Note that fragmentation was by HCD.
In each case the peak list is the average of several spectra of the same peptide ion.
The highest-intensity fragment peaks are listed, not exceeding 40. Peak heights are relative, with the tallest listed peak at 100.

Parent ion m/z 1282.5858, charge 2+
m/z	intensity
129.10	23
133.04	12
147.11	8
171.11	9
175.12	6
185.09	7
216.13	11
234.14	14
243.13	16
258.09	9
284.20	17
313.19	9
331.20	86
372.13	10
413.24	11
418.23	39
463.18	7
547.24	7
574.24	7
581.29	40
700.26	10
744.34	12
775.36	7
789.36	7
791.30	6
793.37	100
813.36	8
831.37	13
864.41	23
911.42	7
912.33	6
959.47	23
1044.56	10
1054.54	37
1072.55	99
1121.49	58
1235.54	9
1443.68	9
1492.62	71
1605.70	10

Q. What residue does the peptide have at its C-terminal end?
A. Lysine, i.e. K.

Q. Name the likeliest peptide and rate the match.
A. GLLESEDSKLPC[Carbamidomethyl]NPC[Carbamidomethyl]APDYSPSK
Reliability: firm

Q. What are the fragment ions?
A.
ion	m/z
y1-18	129.10
immonium C(cam)	133.04
y1	147.11
b2	171.11
int. SP	185.09
y2-18	216.13
y2	234.14
int. LE	243.13
int. PC[Carbamidomethyl]	258.09
b3	284.20
y3-18	313.19
y3	331.20
int. PC[Carbamidomethyl]N	372.13
b4	413.24
y4	418.23
int. PDYS	463.18
y5	581.29
int. PC[Carbamidomethyl]NPC[Carbamidomethyl]A	700.26
b7	744.34
y7-18	775.36
y7	793.37
b8-18	813.36
b8	831.37
y8	864.41
b9	959.47
a10	1044.56
b10-18	1054.54
b10	1072.55
y10	1121.49
y11	1235.54
b13	1443.68
y13	1492.62
y14	1605.70

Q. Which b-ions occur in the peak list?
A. b2, b3, b4, b7, b8, b9, b10 and b13.

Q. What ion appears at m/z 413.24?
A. The m/z 413.24 peak is b4, meaning the first 4 residues (GLLE), charge 1+.

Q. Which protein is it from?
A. Keratin, type I cuticular Ha5 (KRT35, Q92764), residues 399 to 421.

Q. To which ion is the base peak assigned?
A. mz=793.37; ion=y7; description=the last 7 residues (PDYSPSK), charge 1+